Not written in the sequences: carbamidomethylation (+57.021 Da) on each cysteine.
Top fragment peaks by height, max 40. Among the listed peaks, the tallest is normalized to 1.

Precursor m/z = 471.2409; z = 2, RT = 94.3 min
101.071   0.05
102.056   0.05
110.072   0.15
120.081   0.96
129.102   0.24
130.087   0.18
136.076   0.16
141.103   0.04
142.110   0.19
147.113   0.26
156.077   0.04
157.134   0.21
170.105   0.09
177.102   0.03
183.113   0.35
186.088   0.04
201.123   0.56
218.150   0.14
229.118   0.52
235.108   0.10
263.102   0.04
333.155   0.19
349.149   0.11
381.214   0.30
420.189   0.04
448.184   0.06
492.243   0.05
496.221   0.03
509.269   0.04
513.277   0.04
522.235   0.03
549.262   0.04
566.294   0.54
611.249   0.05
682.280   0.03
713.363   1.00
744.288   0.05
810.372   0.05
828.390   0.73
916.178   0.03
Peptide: LDFGQYAK
Confidence in the match: 99%
Competing matches: none
Modifications: none | Molecular formula: C44H64N10O13 | Theoretical neutral mass: 940.4654 Da | Precursor error: +1.9 ppm | Cleavages seen: 7 of 7 | Source protein: 7-alpha-hydroxycholest-4-en-3-one 12-alpha-hydroxylase (CYP8B1, Q9UNU6) | Location: 97-104 | Organism: Homo sapiens
Peak assignments: 101.071 is imm. Q, 120.081 is imm. F, 129.102 is y_1-H2O, 130.087 is y_1-NH3, 136.076 is imm. Y, 147.113 is y_1, 186.088 is internal GQ, 201.123 is a_2, 218.150 is y_2, 229.118 is b_2, 235.108 is internal YA, 263.102 is internal DF, 333.155 is internal FGQ, 349.149 is internal GQY, 381.214 is y_3, 420.189 is internal GQYA, 448.184 is internal DFGQ, 492.243 is y_4-NH3, 496.221 is internal FGQY, 509.269 is y_4, 549.262 is y_5-NH3, 566.294 is y_5, 713.363 is y_6, 810.372 is y_7-H2O, 828.390 is y_7

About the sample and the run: This sample is of Homo sapiens origin. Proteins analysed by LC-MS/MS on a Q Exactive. Sample conditions: method: Q Exactive, LC-MS/MS. Digestion was done with trypsin. Fragmentation = HCD.